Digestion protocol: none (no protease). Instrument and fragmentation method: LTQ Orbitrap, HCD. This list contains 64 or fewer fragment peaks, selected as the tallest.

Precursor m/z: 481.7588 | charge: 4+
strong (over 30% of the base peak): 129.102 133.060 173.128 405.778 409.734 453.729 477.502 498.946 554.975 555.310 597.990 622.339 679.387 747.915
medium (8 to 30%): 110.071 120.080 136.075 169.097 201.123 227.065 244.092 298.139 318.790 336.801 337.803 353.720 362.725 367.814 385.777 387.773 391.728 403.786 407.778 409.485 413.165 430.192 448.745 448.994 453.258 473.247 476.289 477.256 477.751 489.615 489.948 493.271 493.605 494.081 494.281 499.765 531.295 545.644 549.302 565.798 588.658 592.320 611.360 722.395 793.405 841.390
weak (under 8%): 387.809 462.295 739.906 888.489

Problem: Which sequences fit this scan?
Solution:
- QRTPKIQVYSRHPAEN [high, 98%]

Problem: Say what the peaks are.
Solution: 110.071 is imm. H; 133.060 is y1; 136.075 is imm. Y; 169.097 is internal PA; 244.092 is y2-H2O; 298.139 is internal PAE; 353.720 is b6-H2O²⁺; 362.725 is b6²⁺; 413.165 is y4-NH3; 430.192 is y4; 453.258 is b11³⁺; 476.289 is b8²⁺; 477.256 is precursor-H2O⁴⁺; 477.502 is precursor-NH3⁴⁺; 477.751 is precursor-NH3⁴⁺ isotope; 498.946 is b12³⁺; 531.295 is b13³⁺; 549.302 is b9-NH3²⁺; 554.975 is b14³⁺; 555.310 is b14³⁺ isotope; 597.990 is b15³⁺; 611.360 is b5; 679.387 is b11²⁺; 747.915 is b12²⁺

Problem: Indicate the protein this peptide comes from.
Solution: Beta-2-microglobulin (B2M, P61769), residues 22 to 37.

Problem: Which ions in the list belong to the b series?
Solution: b5, b6, b8, b11, b12, b13, b14 and b15.

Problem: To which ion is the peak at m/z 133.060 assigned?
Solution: m/z 133.060 is assigned as y1, that is, the last residue (N), charge 1+.

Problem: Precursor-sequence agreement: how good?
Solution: By calculation the m/z is 481.7591, which means an error of -0.7 ppm.